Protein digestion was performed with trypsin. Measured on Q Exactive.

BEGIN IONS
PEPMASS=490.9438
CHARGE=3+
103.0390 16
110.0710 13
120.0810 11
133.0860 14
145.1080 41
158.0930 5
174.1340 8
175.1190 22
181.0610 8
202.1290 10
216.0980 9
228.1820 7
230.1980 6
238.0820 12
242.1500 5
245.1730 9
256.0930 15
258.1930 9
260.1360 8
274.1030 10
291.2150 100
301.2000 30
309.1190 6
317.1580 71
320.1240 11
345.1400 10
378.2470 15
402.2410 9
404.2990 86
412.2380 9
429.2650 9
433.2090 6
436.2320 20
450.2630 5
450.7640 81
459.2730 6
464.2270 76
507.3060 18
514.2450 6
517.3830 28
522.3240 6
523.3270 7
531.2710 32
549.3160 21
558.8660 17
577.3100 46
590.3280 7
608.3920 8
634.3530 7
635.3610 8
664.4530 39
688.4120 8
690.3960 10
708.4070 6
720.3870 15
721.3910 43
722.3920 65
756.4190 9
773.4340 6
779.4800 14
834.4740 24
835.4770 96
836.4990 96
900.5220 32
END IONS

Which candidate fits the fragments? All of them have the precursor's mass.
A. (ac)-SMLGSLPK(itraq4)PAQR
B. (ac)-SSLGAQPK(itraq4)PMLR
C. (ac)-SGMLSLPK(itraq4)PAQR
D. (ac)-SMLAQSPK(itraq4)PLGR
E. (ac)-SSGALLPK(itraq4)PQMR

E, that is, (ac)-SSGALLPK(itraq4)PQMR.

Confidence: 0.99
Ion assignments:
cleaved tag	145.1080
y1-17	158.0930
y1	175.1190
b3-18	256.0930
b3	274.1030
b4	345.1400
y5^2+	402.2410
y6^2+	450.7640
y7^2+	507.3060
y4-17	514.2450
y4	531.2710
y6	900.5220